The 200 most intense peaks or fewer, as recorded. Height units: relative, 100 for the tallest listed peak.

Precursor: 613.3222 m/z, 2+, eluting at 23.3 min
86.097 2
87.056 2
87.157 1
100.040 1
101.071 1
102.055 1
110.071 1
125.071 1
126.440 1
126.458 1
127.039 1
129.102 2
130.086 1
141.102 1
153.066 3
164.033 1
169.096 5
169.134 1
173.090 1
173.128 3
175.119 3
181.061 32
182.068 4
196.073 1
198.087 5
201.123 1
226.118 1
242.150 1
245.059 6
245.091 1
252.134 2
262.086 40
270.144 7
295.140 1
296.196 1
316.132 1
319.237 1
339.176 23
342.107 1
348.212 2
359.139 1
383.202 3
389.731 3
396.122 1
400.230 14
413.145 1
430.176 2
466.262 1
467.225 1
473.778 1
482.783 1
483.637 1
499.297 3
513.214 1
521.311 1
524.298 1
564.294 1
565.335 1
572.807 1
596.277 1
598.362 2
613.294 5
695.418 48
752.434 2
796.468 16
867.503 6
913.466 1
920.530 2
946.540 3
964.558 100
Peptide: NM(ox)PATPVVPQR
Probability: 0.99
Lower-ranked matches: none
Elemental formula: C52H88N16O16S; Theoretical neutral mass: 1224.6285 Da; Bonds covered: 8 of 10; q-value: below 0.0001; Protein: Conidiophore development protein hymA (SMACR_07811, A0A8S8ZM42); Protein positions: 362-372; Precursor neutral mass: 1224.630 Da; Order not fixed by the main ion series: N1-M2, P9-Q10
Fragment matches: 87.056 a1+ | 101.071 Q immonium | 141.102 internal PA-CO | 169.096 internal PA | 173.090 internal AT | 175.119 y1+ | 198.087 b2-CH4SO+ | 226.118 internal PQ | 245.059 b2-NH3+ | 252.134 internal PAT-H2O | 262.086 b2+ | 270.144 internal PAT | 295.140 b3-CH4SO+ | 296.196 internal PVV | 316.132 internal M(ox)PA | 342.107 b3-NH3+ | 348.212 y6++ | 359.139 b3+ | 383.202 y3-NH3+ | 389.731 y7-H2O++ | 400.230 y3+ | 413.145 b4-NH3+ | 430.176 b4+ | 467.225 b5-CH4SO+ | 473.778 y9-H2O++ | 482.783 y9++ | 499.297 y4+ | 513.214 b5-H2O+ | 521.311 internal PVVPQ | 565.335 internal PATPVV | 598.362 y5+ | 695.418 y6+ | 796.468 y7+ | 867.503 y8+ | 946.540 y9-H2O+ | 964.558 y9+

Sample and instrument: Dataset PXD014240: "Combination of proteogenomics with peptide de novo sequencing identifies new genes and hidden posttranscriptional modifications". organism=Sordaria macrospora. Recorded for this sample: strain: R19027 (wild type); genotype: wild type; genome: PRJNA391581; material: mycelium; time: 7 days; medium: BMM liquid medium; method: trypsin digestion, pH 8. The sample was digested using trypsin.